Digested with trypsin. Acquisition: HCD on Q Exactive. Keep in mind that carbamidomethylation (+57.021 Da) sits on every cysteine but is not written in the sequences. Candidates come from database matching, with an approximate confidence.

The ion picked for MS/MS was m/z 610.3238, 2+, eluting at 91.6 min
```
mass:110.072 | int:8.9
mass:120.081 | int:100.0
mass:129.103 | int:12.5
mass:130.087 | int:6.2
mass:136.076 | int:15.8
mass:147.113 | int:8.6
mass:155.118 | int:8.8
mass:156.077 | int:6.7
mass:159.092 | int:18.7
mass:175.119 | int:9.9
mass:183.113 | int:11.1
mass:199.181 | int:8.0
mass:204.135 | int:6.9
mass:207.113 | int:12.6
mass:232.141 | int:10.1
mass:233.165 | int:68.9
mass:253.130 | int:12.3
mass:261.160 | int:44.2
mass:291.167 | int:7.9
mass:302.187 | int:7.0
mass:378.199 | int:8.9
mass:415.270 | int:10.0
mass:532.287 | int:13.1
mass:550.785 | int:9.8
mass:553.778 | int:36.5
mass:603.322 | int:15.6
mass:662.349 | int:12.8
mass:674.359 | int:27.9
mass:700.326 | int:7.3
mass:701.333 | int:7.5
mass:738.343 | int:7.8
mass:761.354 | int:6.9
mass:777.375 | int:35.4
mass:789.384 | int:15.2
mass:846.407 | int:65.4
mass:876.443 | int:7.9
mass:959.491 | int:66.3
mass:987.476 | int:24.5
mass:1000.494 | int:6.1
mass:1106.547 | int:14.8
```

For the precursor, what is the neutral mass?
Mass (neutral) 1218.633 Da, computed as (m/z − 1.00728) × 2.

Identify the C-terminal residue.
K, that is, lysine.

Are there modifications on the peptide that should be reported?
Yes, this peptide carries dehydration on T3.

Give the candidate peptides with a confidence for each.
IFT(-h2o)VDGNLSSGK - 90%

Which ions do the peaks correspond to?
120.08 immonium F | 129.10 y1-H2O | 130.09 y1-NH3 | 147.11 y1 | 155.12 int. T(-h2o)V-CO | 183.11 int. T(-h2o)V | 204.14 y2 | 233.17 a2 | 261.16 b2 | 291.17 y3 | 378.20 y4 | 553.78 y11²⁺ | 662.35 y7 | 777.38 y8 | 876.44 y9 | 1106.55 y11

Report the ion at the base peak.
The ion immonium F gives the peak at m/z 120.081; it corresponds to the immonium ion of phenylalanine.

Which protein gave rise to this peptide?
NADH dehydrogenase [ubiquinone] 1 alpha subcomplex subunit 10, mitochondrial (NDUFA10, A0A8V0YLT3, Gallus gallus), residues 65 to 76; it is shared, with other genes numbering 1.

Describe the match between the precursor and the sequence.
From the calculated m/z, 610.3195, an error of +7.0 ppm follows.